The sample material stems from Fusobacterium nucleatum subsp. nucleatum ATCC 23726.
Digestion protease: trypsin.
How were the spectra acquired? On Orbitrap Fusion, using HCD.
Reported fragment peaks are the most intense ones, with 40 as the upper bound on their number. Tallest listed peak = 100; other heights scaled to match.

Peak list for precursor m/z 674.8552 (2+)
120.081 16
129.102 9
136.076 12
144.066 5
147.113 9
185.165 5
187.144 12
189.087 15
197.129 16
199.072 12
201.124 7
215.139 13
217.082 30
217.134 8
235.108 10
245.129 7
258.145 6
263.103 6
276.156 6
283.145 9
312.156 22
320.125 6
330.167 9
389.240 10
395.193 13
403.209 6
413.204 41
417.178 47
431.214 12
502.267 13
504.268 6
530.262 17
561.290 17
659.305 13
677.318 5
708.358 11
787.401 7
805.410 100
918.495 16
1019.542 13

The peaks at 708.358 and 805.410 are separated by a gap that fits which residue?
Here the gap is 97.052, a match for proline (P) with its residue mass of 97.053.

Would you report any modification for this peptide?
No, none.

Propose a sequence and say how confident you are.
DTLTLPFGDIEK (0.99)

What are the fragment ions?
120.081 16 F immonium
129.102 9 y1-H2O
136.076 12 n/a
144.066 5 n/a
147.113 9 y1
185.165 5 n/a
187.144 12 int. TL-CO
189.087 15 a2
197.129 16 int. TL-H2O
199.072 12 b2-H2O
201.124 7 n/a
215.139 13 int. TL
217.082 30 b2
217.134 8 int. PF-CO
235.108 10 n/a
245.129 7 int. PF
258.145 6 y2-H2O
263.103 6 n/a
276.156 6 y2
283.145 9 n/a
312.156 22 b3-H2O
320.125 6 int. FGD
330.167 9 b3
389.240 10 y3
395.193 13 n/a
403.209 6 y7++
413.204 41 b4-H2O
417.178 47 int. PFGD
431.214 12 b4
502.267 13 n/a
504.268 6 y4
530.262 17 int. PFGDI
561.290 17 y5
659.305 13 int. PFGDIE
677.318 5 n/a
708.358 11 y6
787.401 7 y7-H2O
805.410 100 y7
918.495 16 y8
1019.542 13 y9

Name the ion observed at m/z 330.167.
The peak at m/z 330.167 is the ion b3, which here means the first 3 residues (DTL), charge 1+.

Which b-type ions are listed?
b2, b3 and b4.